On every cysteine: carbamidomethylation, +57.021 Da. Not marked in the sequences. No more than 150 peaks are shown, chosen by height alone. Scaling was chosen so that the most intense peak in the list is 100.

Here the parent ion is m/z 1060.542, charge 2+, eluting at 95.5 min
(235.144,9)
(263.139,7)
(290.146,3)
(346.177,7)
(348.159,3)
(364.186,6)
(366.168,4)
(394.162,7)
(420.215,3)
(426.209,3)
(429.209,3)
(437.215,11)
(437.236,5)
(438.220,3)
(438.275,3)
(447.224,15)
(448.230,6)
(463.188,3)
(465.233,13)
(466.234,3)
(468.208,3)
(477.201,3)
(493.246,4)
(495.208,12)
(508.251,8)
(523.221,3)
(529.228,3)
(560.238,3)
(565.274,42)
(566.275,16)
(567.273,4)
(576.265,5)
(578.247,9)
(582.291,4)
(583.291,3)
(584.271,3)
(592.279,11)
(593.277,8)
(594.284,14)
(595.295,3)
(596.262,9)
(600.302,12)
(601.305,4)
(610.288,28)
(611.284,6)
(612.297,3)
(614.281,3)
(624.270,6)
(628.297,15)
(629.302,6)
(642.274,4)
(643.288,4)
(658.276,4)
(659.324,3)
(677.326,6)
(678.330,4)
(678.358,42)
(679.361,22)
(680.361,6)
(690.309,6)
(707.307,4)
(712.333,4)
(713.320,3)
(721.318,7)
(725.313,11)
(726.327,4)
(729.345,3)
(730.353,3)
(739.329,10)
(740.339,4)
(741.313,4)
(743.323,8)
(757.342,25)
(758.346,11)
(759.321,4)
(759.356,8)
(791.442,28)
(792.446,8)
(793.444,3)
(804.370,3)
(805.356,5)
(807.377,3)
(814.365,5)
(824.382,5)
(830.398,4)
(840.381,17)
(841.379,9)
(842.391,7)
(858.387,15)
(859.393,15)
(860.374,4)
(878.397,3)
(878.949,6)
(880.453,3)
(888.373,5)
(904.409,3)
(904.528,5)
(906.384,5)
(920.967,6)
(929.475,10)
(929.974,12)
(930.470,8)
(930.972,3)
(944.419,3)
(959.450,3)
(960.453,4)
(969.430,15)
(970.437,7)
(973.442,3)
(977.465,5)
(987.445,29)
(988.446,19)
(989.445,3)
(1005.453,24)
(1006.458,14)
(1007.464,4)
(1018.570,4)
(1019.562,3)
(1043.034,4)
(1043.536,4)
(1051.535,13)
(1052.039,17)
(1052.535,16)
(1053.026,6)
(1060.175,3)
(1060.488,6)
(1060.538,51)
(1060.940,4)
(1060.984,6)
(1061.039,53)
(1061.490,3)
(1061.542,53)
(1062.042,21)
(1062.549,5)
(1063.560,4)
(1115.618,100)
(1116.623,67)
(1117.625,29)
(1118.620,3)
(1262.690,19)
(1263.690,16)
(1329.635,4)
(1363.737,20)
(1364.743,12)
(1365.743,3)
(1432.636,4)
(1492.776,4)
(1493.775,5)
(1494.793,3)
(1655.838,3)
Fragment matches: nothing assigned
Interpretation: no peptide assigned

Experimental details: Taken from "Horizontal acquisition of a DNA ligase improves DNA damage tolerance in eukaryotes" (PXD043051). The sample analysed here came from Adineta vaga. Experimental condition: material: whole animal soluble protein extract. For digestion, trypsin was used. The data come from timsTOF Pro.